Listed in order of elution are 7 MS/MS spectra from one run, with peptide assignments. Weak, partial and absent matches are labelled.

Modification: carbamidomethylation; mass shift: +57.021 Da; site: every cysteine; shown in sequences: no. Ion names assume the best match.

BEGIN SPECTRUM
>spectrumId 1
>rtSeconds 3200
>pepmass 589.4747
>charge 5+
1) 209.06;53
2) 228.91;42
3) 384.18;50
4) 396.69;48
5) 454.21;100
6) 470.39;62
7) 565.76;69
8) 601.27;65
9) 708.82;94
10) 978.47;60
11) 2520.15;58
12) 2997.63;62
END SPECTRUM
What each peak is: 454.21 b(4), 565.76 y(10)^2, 601.27 y(11)^2, 708.82 y(14)^2
Sequence: THTNPLSFM(ox)PSAAGVGSAAAFGHSAEHM(ox)K (tentative)

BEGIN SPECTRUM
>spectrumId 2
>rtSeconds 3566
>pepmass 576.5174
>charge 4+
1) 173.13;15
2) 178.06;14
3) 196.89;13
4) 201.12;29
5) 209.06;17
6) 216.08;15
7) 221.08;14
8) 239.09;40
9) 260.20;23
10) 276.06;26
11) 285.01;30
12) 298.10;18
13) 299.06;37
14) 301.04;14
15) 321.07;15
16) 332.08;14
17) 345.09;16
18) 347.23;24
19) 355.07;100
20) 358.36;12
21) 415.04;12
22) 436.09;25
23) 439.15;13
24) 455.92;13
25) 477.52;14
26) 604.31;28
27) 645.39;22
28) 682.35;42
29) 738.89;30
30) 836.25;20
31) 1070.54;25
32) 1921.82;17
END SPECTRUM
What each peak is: 201.12 a(2), 260.20 y(2), 347.23 y(3), 436.09 DCC internal, 439.15 CMF internal, 604.31 y(10)^2, 645.39 y(6), 682.35 y(12)^2, 738.89 y(13)^2, 1070.54 y(9)
Sequence: IDCCMFIGVHCHQANLSLK (fairly confident)
PTMs: only the fixed ones
Matched intensity: 35%
Cleavages seen: 7 of 18
Residues whose order the peaks leave open: I1-F6, G8-V9, C11-Q13, A14-L16, L18-K19

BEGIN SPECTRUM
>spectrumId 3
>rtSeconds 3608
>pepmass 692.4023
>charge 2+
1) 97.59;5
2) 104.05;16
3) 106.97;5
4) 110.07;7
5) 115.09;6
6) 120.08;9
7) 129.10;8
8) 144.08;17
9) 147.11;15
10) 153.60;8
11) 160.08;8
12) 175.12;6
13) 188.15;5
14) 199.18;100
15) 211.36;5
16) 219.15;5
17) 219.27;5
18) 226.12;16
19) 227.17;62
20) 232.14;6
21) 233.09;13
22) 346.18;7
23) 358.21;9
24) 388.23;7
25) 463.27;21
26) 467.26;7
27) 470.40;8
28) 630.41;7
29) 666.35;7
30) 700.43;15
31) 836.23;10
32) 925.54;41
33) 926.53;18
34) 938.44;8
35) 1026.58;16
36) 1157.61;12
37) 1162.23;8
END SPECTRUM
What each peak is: 104.05 M immonium, 129.10 y(1)-H2O, 147.11 y(1), 199.18 a(2), 226.12 PQ internal, 227.17 b(2), 233.09 MT internal, 346.18 IMT internal, 358.21 b(3), 463.27 y(8)^2, 467.26 PQLQ internal, 666.35 PQLQQA internal, 700.43 y(6), 925.54 y(8)
Sequence: LIMTPQLQQAIK (fairly confident)
PTMs: none
Matched intensity: 64%
Cleavages seen: 5 of 11
Residues whose order the peaks leave open: P5-Q6, L7-I11

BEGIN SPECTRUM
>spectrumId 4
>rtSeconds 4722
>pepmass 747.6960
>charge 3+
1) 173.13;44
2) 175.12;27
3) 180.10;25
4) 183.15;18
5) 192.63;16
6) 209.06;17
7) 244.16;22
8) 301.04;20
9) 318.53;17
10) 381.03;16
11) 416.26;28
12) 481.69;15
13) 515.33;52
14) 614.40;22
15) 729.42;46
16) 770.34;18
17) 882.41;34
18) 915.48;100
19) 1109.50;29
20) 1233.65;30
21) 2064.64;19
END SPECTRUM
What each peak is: 175.12 y(1), 416.26 y(4), 515.33 y(5), 614.40 y(6), 729.42 y(7), 882.41 b(7), 915.48 y(9)
Sequence: KFFGECLMNAQGEDVVAGIR (fairly confident)
PTMs: only the fixed ones
Matched intensity: 50%
Cleavages seen: 7 of 19
Residues whose order the peaks leave open: K1-L7, M8-Q11, G12-E13, A17-I19

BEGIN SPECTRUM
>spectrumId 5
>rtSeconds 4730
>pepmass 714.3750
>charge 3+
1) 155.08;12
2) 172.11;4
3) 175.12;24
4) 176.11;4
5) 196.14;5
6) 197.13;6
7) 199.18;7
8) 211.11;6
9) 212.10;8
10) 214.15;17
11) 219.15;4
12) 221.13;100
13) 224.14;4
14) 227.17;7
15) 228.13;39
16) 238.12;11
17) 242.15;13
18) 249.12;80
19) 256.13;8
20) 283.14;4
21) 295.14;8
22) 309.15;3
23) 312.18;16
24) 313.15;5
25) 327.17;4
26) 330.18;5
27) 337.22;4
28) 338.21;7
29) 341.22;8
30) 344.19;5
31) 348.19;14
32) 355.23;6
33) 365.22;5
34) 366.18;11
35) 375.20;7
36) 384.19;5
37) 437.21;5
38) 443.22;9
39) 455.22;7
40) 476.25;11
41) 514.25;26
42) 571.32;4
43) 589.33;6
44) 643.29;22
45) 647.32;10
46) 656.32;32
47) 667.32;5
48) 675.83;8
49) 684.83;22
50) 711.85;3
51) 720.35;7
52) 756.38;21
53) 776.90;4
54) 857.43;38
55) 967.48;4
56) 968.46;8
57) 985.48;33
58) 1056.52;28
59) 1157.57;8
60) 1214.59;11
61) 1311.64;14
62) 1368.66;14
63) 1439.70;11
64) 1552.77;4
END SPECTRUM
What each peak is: 155.08 GP internal, 175.12 y(1), 199.18 IL-CO internal, 212.10 GPG internal, 214.15 QI-CO internal, 221.13 a(2), 227.17 IL internal, 228.13 VQ internal, 238.12 PGT-H2O internal, 242.15 QI internal, 249.12 b(2), 256.13 PGT internal, 283.14 AGPG internal, 312.18 y(2), 313.15 y(5)-H2O^2, 327.17 PGTA internal, 330.18 b(3)-H2O, 341.22 VQI internal, 348.19 b(3), 355.23 QIL internal, 375.20 FVQ internal, 443.22 y(3), 455.22 PGTAQ internal, 476.25 b(4), 514.25 y(4), 571.32 b(5)-H2O, 589.33 b(5), 643.29 y(5), 647.32 y(12)-H2O^2, 656.32 y(12)^2, 675.83 y(13)-H2O^2, 684.83 y(13)^2, 720.35 y(14)^2, 756.38 y(6), 776.90 y(15)^2, 857.43 y(7), 967.48 y(8)-H2O, 968.46 y(8)-NH3, 985.48 y(8), 1056.52 y(9), 1157.57 y(10), 1214.59 y(11), 1311.64 y(12), 1368.66 y(13), 1439.70 y(14), 1552.77 y(15)
Sequence: TFVQILAGPGTAQTLEAMHR (confident)
PTMs: none
Matched intensity: 89%
Cleavages seen: 18 of 19
Residues whose order the peaks leave open: T1-F2

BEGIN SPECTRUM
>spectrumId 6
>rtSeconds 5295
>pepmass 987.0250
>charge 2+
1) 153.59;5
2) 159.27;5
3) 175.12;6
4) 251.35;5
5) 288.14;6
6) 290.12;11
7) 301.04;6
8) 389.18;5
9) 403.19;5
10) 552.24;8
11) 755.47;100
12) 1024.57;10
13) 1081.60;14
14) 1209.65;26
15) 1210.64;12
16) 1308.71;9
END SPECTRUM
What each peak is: 175.12 y(1), 288.14 GMV internal, 290.12 b(3), 389.18 b(4), 552.24 b(5), 755.47 y(7), 1024.57 y(10), 1081.60 y(11), 1209.65 y(13), 1308.71 y(14)
Sequence: TGMVYLVGAGPGDPGLLTVR (fairly confident)
PTMs: none
Matched intensity: 84%
Cleavages seen: 9 of 19
Residues whose order the peaks leave open: T1-M3, G8-A9, P11-D13, P14-V19

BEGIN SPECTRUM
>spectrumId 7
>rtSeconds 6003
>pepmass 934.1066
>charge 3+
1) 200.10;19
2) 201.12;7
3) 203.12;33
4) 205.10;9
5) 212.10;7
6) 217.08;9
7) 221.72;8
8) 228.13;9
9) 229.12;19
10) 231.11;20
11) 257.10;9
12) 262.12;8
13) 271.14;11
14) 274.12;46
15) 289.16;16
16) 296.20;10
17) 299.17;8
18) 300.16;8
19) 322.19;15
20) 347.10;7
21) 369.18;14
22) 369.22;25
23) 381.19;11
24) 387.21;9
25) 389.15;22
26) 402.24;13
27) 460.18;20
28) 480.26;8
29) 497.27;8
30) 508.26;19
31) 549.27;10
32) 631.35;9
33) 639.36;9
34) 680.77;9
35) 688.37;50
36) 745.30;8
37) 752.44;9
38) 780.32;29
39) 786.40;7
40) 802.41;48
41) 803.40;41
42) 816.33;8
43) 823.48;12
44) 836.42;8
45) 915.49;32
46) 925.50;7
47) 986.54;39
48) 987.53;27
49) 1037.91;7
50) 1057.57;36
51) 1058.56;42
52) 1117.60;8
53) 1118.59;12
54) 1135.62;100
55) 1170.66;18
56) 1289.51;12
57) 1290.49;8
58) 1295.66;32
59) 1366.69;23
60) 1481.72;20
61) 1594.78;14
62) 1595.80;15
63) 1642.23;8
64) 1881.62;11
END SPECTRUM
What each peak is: 205.10 b(2), 228.13 LGG internal, 262.12 b(3), 271.14 AQA internal, 289.16 y(3), 299.17 ALN internal, 402.24 y(4), 480.26 a(5), 508.26 b(5), 631.35 y(6), 688.37 y(7), 802.41 y(8), 915.49 y(9), 986.54 y(10), 1057.57 y(11), 1170.66 y(12)
Sequence: GFGFVEM(ox)SSDSEAQAAIAALNGTQLGGR (fairly confident)
PTMs: oxidation on M7
Matched intensity: 29%
Cleavages seen: 12 of 27
Residues whose order the peaks leave open: G1-F2, F4-V5, E6-A16, T23-Q24, G26-R28

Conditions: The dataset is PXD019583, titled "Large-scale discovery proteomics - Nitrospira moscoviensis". Sampled organism(s): Nitrospira moscoviensis. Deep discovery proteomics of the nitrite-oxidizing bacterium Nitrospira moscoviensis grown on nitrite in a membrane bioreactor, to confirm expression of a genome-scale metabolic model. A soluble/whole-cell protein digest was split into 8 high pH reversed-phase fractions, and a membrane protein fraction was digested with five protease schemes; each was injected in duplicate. Sample details: run type: fraction series; strain: M-1; genome: NZ_CP011801.1; material: cells; medium: NOB mineral salts medium with nitrite; setting: membrane bioreactor, steady state; extract: soluble protein fraction, high pH reversed-phase fractionated; fraction: high pH fraction 7. Proteins were digested with trypsin. Acquisition was done on Q Exactive.